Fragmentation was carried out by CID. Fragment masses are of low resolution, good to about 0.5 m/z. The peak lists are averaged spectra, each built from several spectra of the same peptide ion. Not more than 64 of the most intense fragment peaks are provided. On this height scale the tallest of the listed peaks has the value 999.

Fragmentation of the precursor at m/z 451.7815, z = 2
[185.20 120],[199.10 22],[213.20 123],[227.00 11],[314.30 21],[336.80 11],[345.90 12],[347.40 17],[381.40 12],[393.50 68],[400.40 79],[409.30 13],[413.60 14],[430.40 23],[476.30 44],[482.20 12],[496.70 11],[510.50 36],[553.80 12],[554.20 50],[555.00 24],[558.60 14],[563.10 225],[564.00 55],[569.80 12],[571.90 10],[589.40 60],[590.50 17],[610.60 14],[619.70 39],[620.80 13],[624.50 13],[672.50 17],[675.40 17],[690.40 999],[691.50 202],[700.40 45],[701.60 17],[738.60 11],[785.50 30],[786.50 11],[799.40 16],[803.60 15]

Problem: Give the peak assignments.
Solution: 185.20 is a(2), 213.20 is b(2), 314.30 is b(3), 476.30 is y(4), 589.40 is y(5), 590.50 is y(5) isotope, 690.40 is y(6), 691.50 is y(6) isotope, 785.50 is y(7)-H2O

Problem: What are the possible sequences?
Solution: VITIESLK [very high, 99%]